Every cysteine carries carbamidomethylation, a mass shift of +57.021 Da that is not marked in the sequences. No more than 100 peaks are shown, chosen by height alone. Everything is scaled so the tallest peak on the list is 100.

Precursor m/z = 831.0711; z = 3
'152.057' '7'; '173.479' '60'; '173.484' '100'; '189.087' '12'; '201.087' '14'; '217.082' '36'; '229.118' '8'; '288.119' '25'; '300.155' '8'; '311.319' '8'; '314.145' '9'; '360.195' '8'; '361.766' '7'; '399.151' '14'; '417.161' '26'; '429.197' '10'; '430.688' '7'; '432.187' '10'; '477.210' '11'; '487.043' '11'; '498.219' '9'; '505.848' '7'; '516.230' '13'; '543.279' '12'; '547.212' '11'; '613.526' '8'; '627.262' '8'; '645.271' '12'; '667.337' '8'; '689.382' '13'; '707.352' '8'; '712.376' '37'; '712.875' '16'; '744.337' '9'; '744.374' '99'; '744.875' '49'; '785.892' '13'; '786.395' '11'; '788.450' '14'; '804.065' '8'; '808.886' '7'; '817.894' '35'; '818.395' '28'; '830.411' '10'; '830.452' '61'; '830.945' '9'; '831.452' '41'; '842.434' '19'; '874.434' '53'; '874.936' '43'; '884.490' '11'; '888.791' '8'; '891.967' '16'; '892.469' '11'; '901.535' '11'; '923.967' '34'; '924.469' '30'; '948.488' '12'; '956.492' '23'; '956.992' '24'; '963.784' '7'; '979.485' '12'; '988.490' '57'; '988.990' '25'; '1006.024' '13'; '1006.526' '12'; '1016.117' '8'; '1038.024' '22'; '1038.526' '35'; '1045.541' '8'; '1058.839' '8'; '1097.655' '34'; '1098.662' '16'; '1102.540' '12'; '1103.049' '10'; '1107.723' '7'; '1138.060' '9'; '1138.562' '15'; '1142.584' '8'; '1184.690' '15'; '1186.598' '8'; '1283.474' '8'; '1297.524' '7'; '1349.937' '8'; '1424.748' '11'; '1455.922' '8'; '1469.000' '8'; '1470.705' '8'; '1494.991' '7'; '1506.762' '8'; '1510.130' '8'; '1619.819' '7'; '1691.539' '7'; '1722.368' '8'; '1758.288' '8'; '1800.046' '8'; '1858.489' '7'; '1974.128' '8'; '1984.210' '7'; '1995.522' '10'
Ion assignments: 707.352 -> y6, 948.488 -> y8 +LQ, 543.279 -> y9++ +H, 1186.598 -> y10 +T, 667.337 -> y11++ +F, 744.374 -> y13++ +PG, 817.894 -> y14++ +M[Oxidation], 874.434 -> y15++ +L, 923.967 -> y16++ +V, 988.490 -> y17++ +E, 1038.024 -> y18++ +V, 1102.540 -> y19++ +E, 1138.060 -> y20++ +A, 217.082 -> b2 +SE, 288.119 -> b3 +A, 417.161 -> b4 +E, 516.230 -> b5 +V, 645.271 -> b6 +E, 744.337 -> b7 +V, 884.490 -> y8-CH4SO, 1470.705 -> y13-NH3, 712.376 -> y13-CH4SO++, 785.892 -> y14-CH4SO++, 808.886 -> y14-H2O++, 842.434 -> y15-CH4SO++, 891.967 -> y16-CH4SO++, 956.492 -> y17-CH4SO++, 979.485 -> y17-H2O++, 1006.024 -> y18-CH4SO++, 399.151 -> b4-H2O, 498.219 -> b5-H2O, 627.262 -> b6-H2O, 189.087 -> a2, 300.155 -> int AEV, 360.195 -> int VLM[Oxidation], 429.197 -> int EAEV, 712.875 -> y13-CH4SO++ isotope, 744.875 -> y13++ isotope, 786.395 -> y14-CH4SO++ isotope, 818.395 -> y14++ isotope, 874.936 -> y15++ isotope, 892.469 -> y16-CH4SO++ isotope, 924.469 -> y16++ isotope, 956.992 -> y17-CH4SO++ isotope, 988.990 -> y17++ isotope, 1006.526 -> y18-CH4SO++ isotope, 1038.526 -> y18++ isotope, 1103.049 -> y19++ isotope, 1138.562 -> y20++ isotope
Sequence: SEAEVEVLM[Oxidation]PGFTHLQNAM[Oxidation]TVR [0.99]
Molecular formula: C106H171N29O36S2 | Calculated monoisotopic mass: 2490.1883 Da | Share of listed intensity explained: 59% | Bonds covered: 13 of 21 | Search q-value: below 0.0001 | Observed mass: 2490.191 Da
Likely co-fragmented peptide: AAGNYSPVLVTQLEAK (2+), giving 314.145 -> b4, 477.210 -> b5, 689.382 -> y6, 788.450 -> y7, 901.535 -> y8, 1097.655 -> y10, 1184.690 -> y11

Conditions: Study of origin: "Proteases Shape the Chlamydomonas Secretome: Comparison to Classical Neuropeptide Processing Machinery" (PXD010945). The sample material stems from Chlamydomonas reinhardtii. The sample: material: soluble secretome of mating gametes; extract: SDS-PAGE gel slice, tryptic digest. The peptides result from digestion with trypsin. How were the spectra acquired? On Orbitrap Fusion, using HCD.